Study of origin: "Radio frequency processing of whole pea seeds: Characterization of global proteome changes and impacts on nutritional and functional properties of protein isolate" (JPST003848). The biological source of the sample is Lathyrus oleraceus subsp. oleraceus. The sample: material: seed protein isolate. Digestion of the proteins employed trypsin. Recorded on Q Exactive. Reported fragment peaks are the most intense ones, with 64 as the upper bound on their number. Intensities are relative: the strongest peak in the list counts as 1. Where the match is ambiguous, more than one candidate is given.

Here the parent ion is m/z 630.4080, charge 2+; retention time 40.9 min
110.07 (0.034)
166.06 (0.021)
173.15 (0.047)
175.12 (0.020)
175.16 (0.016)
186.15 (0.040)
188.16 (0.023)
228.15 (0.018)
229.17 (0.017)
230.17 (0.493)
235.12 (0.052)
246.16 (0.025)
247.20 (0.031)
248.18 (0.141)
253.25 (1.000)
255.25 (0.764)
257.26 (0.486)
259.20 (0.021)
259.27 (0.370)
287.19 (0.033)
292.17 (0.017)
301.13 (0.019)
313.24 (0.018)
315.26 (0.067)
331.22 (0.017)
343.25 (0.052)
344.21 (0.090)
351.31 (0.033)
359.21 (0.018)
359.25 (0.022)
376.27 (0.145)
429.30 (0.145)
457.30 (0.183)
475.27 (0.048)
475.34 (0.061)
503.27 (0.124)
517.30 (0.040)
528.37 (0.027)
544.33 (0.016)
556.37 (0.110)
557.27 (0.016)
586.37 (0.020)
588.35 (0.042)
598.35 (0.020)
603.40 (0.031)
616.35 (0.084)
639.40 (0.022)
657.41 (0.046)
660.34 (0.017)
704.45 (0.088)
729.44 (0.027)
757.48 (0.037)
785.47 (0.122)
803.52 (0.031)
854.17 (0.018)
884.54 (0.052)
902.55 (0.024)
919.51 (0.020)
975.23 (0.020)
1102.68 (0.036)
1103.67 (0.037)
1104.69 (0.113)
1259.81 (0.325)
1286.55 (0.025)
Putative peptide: [+229.1629]-GGIVTQVK[+229.1629] - very high
Mass error: -0.0 ppm
Backbone bonds with an ion: 7 of 7
Order not fixed by the main ion series: none
Ions assigned:
110.07 (0.034) = unassigned
166.06 (0.021) = unassigned
173.15 (0.047) = unassigned
175.12 (0.020) = unassigned
175.16 (0.016) = unassigned
186.15 (0.040) = unassigned
188.16 (0.023) = unassigned
228.15 (0.018) = unassigned
229.17 (0.017) = unassigned
230.17 (0.493) = tag ion
235.12 (0.052) = unassigned
246.16 (0.025) = unassigned
247.20 (0.031) = unassigned
248.18 (0.141) = unassigned
253.25 (1.000) = unassigned
255.25 (0.764) = unassigned
257.26 (0.486) = unassigned
259.20 (0.021) = a1+
259.27 (0.370) = unassigned
287.19 (0.033) = b1+
292.17 (0.017) = unassigned
301.13 (0.019) = unassigned
313.24 (0.018) = unassigned
315.26 (0.067) = unassigned
331.22 (0.017) = unassigned
343.25 (0.052) = unassigned
344.21 (0.090) = b2+
351.31 (0.033) = unassigned
359.21 (0.018) = unassigned
359.25 (0.022) = y1-NH3+
376.27 (0.145) = y1+
429.30 (0.145) = a3+
457.30 (0.183) = b3+
475.27 (0.048) = unassigned
475.34 (0.061) = y2+
503.27 (0.124) = unassigned
517.30 (0.040) = unassigned
528.37 (0.027) = a4+
544.33 (0.016) = unassigned
556.37 (0.110) = b4+
557.27 (0.016) = unassigned
586.37 (0.020) = y3-NH3+
588.35 (0.042) = unassigned
598.35 (0.020) = unassigned
603.40 (0.031) = y3+
616.35 (0.084) = unassigned
639.40 (0.022) = b5-H2O+
657.41 (0.046) = b5+
660.34 (0.017) = unassigned
704.45 (0.088) = y4+
729.44 (0.027) = unassigned
757.48 (0.037) = a6+
785.47 (0.122) = b6+
803.52 (0.031) = y5+
854.17 (0.018) = unassigned
884.54 (0.052) = b7+
902.55 (0.024) = unassigned
919.51 (0.020) = unassigned
975.23 (0.020) = unassigned
1102.68 (0.036) = unassigned
1103.67 (0.037) = unassigned
1104.69 (0.113) = unassigned
1259.81 (0.325) = parent+
1286.55 (0.025) = unassigned